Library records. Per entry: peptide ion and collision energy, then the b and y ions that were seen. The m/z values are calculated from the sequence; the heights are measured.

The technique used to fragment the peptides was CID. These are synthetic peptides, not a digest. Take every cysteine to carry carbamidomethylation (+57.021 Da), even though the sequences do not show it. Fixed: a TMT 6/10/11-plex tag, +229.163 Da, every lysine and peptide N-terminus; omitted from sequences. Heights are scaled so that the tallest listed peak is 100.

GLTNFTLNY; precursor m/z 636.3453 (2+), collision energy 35
182.0812   1% <y_1>;
296.1241   41% <y_2>;
400.2757   3% <b_2>;
409.2082   11% <y_3>;
501.3234   7% <b_3>;
510.2558   13% <y_4>;
615.3663   15% <b_4>;
657.3243   3% <y_5>;
762.4348   40% <b_5>;
771.3672   2% <y_6>;
863.4824   46% <b_6>;
872.4149   1% <y_7>;
976.5665   100% <b_7>;
1090.6094   8% <b_8>

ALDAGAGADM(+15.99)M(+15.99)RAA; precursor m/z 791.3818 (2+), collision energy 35
301.2073   8% <b_1>;
414.2914   8% <b_2>;
529.3184   100% <b_3>;
600.3555   9% <b_4>;
611.2640   27% <y_5>;
657.3769   7% <b_5>;
711.3394   9% <b_12++>;
726.2909   25% <y_6>;
746.8579   10% <b_13++>;
854.3495   7% <y_8>;
856.4726   7% <b_8>;
925.3866   14% <y_9>;
971.4995   69% <b_9>;
982.4081   6% <y_10>;
1053.4452   53% <y_11>;
1118.5349   2% <b_10>;
1168.4722   5% <y_12>;
1281.5562   3% <y_13>

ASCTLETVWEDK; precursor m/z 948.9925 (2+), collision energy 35
301.2073   8% <b_1>;
376.2757   95% <y_1>;
388.2393   8% <b_2>;
491.3027   29% <y_2>;
548.2700   12% <b_3>;
620.3453   27% <y_3>;
649.3177   28% <b_4>;
762.4017   40% <b_5>;
806.4246   100% <y_4>;
891.4443   77% <b_6>;
905.4930   35% <y_5>;
992.4920   48% <b_7>;
1006.5406   57% <y_6>;
1091.5604   48% <b_8>;
1135.5833   33% <y_7>;
1248.6674   17% <y_8>;
1277.6398   20% <b_9>;
1349.7150   12% <y_9>;
1406.6824   25% <b_10>;
1509.7456   9% <y_10>;
1521.7092   84% <b_11>;
1596.7777   19% <y_11>

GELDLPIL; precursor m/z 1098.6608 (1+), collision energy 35
416.2343   5% <b_2>;
529.3184   5% <b_3>;
644.3453   100% <b_4>;
757.4293   64% <b_5>;
854.4821   8% <b_6>;
967.5662   25% <b_7>

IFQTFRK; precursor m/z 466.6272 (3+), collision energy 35
188.6415   11% <y_1++>;
266.6920   3% <y_2++>;
340.2263   17% <y_3++>;
343.2543   43% <b_1>;
376.2757   100% <y_1>;
390.7501   7% <y_4++>;
454.7794   8% <y_5++>;
490.3227   52% <b_2>;
511.8029   59% <b_6++>;
528.3136   98% <y_6++>;
532.3768   2% <y_2>;
618.3813   51% <b_3>;
719.4290   41% <b_4>;
780.4929   1% <y_4>;
866.4974   9% <b_5>;
1055.6199   2% <y_6>

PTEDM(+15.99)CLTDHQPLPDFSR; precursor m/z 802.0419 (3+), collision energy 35
409.2194   22% <y_3>;
548.7803   11% <y_9++>;
557.3132   4% <b_3>;
621.2991   19% <y_5>;
672.3402   22% <b_4>;
723.3156   26% <b_10++>;
734.3832   4% <y_6>;
787.3448   85% <b_11++>;
793.3750   15% <y_13++>;
831.4359   100% <y_7>;
866.8927   15% <y_14++>;
892.4133   22% <b_13++>;
959.4945   7% <y_8>;
998.4531   33% <b_15++>;
1092.4904   4% <b_7>;
1096.5535   4% <y_9>;
1115.5033   7% <b_17++>;
1308.5649   11% <b_9>;
1445.6238   4% <b_10>

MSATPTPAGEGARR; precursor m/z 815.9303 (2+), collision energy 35
361.2107   21% <b_1>;
448.2427   21% <b_2>;
457.7438   2% <y_9++>;
459.2786   19% <y_4>;
519.2798   36% <b_3>;
556.7940   2% <y_11++>;
588.3212   4% <y_5>;
592.3126   11% <y_12++>;
620.3275   70% <b_4>;
635.8286   6% <y_13++>;
645.3427   2% <y_6>;
716.3798   40% <y_7>;
717.3802   8% <b_5>;
728.8745   74% <b_13++>;
818.4280   11% <b_6>;
914.4802   4% <y_9>;
986.5178   8% <b_8>;
1011.5330   25% <y_10>;
1043.5393   6% <b_9>;
1112.5807   8% <y_11>;
1172.5819   43% <b_10>;
1183.6178   4% <y_12>;
1229.6034   4% <b_11>;
1270.6498   6% <y_13>;
1300.6405   8% <b_12>;
1456.7416   100% <b_13>